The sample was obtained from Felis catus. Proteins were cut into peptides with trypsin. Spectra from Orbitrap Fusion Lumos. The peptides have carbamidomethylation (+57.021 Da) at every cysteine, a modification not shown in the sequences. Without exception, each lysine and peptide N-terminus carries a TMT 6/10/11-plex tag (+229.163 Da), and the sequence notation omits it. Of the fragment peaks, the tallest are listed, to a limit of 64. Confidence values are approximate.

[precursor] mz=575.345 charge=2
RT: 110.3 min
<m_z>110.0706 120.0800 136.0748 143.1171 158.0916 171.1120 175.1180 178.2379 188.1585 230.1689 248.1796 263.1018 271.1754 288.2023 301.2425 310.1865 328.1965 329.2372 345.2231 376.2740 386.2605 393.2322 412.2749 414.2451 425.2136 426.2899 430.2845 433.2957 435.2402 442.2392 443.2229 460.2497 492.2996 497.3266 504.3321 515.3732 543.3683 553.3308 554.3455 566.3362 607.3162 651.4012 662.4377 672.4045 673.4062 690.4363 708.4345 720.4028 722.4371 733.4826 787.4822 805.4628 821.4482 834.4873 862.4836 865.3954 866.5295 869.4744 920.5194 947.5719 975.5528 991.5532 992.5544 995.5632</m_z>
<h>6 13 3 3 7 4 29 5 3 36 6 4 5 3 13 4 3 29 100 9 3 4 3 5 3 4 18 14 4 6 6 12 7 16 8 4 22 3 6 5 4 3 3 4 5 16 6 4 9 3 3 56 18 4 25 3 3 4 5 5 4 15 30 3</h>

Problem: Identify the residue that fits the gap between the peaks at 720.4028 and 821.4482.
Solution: The two peaks differ by 101.0454; this matches threonine (T), residue mass 101.0477.

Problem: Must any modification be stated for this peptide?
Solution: Yes: deamidation on N5.

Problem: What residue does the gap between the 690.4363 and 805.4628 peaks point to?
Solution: Gap of 115.0265 observed, consistent with residue mass 115.0269 for asparagine (N) with deamidation.

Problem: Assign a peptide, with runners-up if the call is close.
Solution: VTIFN(deam)GIR
Confidence: high

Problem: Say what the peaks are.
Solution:
  120.0800 immonium F
  143.1171 internal GI-CO
  158.0916 y1-NH3
  171.1120 internal GI
  175.1180 y1
  230.1689 tag ion
  263.1018 internal FN(deam)
  271.1754 y2-NH3
  288.2023 y2
  301.2425 a1
  328.1965 y3-NH3
  329.2372 b1
  345.2231 y3
  412.2749 b2-H2O
  430.2845 b2
  442.2392 y4-H2O
  443.2229 y4-NH3
  460.2497 y4
  515.3732 a3
  543.3683 b3
  566.3362 prec-H2O++
  607.3162 y5
  662.4377 a4
  690.4363 b4
  720.4028 y6
  805.4628 b5
  821.4482 y7
  834.4873 a6
  862.4836 b6

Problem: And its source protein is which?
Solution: Cubilin (CUBN, A0ABI7YTC7), residues 2507 to 2514.

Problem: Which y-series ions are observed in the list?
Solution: y1, y2, y3, y4, y5, y6 and y7.

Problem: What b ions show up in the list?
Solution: b1, b2, b3, b4, b5 and b6.

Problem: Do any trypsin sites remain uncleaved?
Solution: It has none.